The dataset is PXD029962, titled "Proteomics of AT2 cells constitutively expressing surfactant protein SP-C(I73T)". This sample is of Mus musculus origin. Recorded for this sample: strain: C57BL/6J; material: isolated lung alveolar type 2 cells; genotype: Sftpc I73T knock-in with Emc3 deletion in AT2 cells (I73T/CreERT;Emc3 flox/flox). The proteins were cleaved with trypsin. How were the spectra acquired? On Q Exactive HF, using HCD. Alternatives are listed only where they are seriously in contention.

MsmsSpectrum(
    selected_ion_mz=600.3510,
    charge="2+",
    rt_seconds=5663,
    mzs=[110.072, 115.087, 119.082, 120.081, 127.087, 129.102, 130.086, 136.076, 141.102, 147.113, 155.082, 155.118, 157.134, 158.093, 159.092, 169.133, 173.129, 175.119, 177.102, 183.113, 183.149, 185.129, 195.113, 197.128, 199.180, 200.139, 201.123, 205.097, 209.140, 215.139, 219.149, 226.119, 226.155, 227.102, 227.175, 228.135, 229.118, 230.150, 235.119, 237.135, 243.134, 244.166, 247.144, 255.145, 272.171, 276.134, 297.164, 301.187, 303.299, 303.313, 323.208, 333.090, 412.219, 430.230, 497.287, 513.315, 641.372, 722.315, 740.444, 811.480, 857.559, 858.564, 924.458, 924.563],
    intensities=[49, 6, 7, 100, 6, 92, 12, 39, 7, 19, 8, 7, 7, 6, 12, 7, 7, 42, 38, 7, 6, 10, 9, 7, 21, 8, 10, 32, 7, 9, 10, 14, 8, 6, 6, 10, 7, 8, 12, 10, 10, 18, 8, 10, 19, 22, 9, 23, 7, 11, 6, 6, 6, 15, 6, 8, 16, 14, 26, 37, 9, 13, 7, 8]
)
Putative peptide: GFALAVQQLPR
Probability: 0.99
Modified residues: none; Formula: C55H90N16O14; Calculated monoisotopic mass: 1198.6822 Da; Precursor mass error: +4.3 ppm; Cleavages seen: 8 of 10; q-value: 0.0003; Species: Mus musculus; Observed mass: 1198.687 Da
Peak annotations:
Imm-F: 120.08
y1-NH3: 158.09
y1: 175.12
a2: 177.10
b2: 205.10
y2-NH3: 255.15
y2: 272.17
b3: 276.13
y4: 513.32
y5: 641.37
y6: 740.44
y7: 811.48
y8: 924.56